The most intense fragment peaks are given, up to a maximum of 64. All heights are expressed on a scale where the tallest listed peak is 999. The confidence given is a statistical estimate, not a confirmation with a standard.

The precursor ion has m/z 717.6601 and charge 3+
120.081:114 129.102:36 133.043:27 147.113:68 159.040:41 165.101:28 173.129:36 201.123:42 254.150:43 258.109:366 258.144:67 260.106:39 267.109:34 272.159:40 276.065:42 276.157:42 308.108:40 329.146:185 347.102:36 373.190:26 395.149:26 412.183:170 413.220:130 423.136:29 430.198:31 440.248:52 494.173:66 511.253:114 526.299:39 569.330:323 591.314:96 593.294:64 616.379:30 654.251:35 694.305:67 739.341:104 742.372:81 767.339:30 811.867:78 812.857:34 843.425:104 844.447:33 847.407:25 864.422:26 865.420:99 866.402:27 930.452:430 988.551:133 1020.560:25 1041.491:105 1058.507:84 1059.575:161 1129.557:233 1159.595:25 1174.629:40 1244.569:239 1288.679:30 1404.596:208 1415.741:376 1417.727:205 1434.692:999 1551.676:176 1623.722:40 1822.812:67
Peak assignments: y1 +K 147.113, y2 +E 276.157, y3 +H 413.220, y4 +I 526.299, y6 +SE 742.372, y7 +T 843.425, y8 +S 930.452, y9 +Q 1058.507, y10 +A 1129.557, y11 +D 1244.569, y12 +C[Carbamidomethyl] 1404.596, y13 +F 1551.676, y14^2 +A 811.867, y16 +TV 1822.812, b1 +[Carbamyl]-D 159.040, b2 +V 258.109, b3 +A 329.146, b4 +T 430.198, y1-H2O 129.102, y2-H2O 258.144, y9-NH3 1041.491, y12-NH3^2 694.305, y13-H2O^2 767.339, b4-H2O 412.183, b5-H2O 511.253, internal TV-CO 173.129, internal TV 201.123, internal VAT-H2O 254.150, internal HE 267.109, internal VAT 272.159, internal C[Carbamidomethyl]D 276.065, internal FC[Carbamidomethyl] 308.108, internal C[Carbamidomethyl]DA 347.102, internal FC[Carbamidomethyl]D 423.136, internal AFC[Carbamidomethyl]D 494.173, imm. F 120.081, imm. C(cam) 133.043
Hits:
* [Carbamyl]-DVATVAFC[Carbamidomethyl]DAQSTSEIHEK - probable, 90%
Modified residues: carbamylation on the N-terminus and carbamidomethylation on C8
Formula: C89H139N25O35S
Share of listed intensity explained: 55%
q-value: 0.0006

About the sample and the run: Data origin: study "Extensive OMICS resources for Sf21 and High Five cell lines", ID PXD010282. Organisms in this study: Spodoptera frugiperda and Trichoplusia ni. Sample details: strain: High Five; material: cells; extract: tryptic peptides, high pH reversed-phase prefractionated; method: MaxQuant Andromeda peak list, HCD FTMS. Proteins were subjected to digestion with trypsin. Fragment peaks have been charge-reduced to 1+ wherever their charge could be determined.